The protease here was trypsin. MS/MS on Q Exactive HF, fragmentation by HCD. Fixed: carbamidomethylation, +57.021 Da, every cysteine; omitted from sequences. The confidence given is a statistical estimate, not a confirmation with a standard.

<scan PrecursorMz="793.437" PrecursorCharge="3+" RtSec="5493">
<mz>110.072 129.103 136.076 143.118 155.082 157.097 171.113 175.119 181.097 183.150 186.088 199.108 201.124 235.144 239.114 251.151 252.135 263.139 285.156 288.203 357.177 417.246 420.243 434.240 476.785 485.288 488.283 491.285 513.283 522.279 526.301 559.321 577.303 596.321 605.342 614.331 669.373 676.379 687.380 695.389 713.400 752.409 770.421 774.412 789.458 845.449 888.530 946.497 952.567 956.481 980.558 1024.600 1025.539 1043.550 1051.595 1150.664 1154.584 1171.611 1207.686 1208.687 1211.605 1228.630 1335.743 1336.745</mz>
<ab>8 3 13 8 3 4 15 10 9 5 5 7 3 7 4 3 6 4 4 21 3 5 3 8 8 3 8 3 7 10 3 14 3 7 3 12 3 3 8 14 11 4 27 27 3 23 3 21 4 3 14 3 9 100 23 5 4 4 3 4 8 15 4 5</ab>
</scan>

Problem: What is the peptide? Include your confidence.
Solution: YVIHTVGPIAVGQPTASQAAELR, almost certain, 99%

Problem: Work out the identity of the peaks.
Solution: imm(H) at 110.072; VG-CO internal at 129.103; imm(Y) at 136.076; AV-CO internal at 143.118; GP internal at 155.082; VG internal at 157.097; AV internal at 171.113; y1+ at 175.119; PT-H2O internal at 181.097; GQ internal at 186.088; PT internal at 199.108; TV internal at 201.124; a2+ at 235.144; HT internal at 239.114; IH internal at 251.151; b2+ at 263.139; VGQ internal at 285.156; y2+ at 288.203; PTAS internal at 357.177; y3+ at 417.246; b8++ at 434.240; a4+ at 485.288; y4+ at 488.283; b4+ at 513.283; y10++ at 522.279; b10++ at 526.301; y5+ at 559.321; y11-H2O++ at 577.303; b5-H2O+ at 596.321; b5+ at 614.331; y6-H2O+ at 669.373; y6+ at 687.380; b6-H2O+ at 695.389; b6+ at 713.400; b7-H2O+ at 752.409; b7+ at 770.421; y7+ at 774.412; y8+ at 845.449; y9+ at 946.497; a9+ at 952.567; b9+ at 980.558; y10-H2O+ at 1025.539; y10+ at 1043.550; b10+ at 1051.595; b11+ at 1150.664; y11-NH3+ at 1154.584; y11+ at 1171.611; b12+ at 1207.686; b12+ iso1 at 1208.687; y12-NH3+ at 1211.605; y12+ at 1228.630; b13+ at 1335.743; b13+ iso1 at 1336.745